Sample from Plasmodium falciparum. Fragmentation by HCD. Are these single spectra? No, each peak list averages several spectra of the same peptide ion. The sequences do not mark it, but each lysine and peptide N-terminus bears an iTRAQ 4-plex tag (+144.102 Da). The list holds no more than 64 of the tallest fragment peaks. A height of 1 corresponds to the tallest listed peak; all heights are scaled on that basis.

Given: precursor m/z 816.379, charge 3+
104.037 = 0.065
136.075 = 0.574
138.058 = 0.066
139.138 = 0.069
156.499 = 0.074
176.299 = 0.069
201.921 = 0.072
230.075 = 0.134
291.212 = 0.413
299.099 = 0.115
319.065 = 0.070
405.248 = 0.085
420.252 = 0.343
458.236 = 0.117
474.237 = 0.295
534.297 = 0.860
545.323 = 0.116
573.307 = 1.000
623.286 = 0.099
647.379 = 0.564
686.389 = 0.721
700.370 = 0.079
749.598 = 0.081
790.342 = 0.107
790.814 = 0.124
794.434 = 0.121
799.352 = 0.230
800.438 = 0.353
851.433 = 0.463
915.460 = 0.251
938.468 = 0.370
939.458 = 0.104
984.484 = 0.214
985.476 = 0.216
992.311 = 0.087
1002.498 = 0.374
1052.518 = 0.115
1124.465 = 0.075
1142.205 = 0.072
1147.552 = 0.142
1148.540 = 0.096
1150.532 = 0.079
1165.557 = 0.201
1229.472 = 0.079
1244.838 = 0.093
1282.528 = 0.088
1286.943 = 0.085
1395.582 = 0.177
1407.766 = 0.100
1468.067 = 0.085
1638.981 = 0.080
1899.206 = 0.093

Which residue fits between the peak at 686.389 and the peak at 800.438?
Gap: 114.049 | Match: asparagine (N) | Residue mass: 114.043

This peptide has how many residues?
19 residues long.

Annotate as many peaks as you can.
291.212 is y1; 420.252 is y2; 534.297 is y3; 647.379 is y4; 794.434 is y5; 851.433 is y6; 938.468 is y7; 1052.518 is y8; 1282.528 is y10; 474.237 is b3; 573.307 is b4; 686.389 is b5; 800.438 is b6; 915.460 is b7; 1002.498 is b8; 1165.557 is b9; 1395.582 is b11; 1150.532 is y9-NH3; 984.484 is b8-H2O; 985.476 is b8-NH3; 1147.552 is b9-H2O; 1148.540 is b9-NH3; 230.075 is internal-ND; 136.075 is imm(Y); 939.458 is y7 isotope

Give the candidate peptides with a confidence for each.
{"QSNVLNDSYDDNSGM(ox)INEK": "99%"}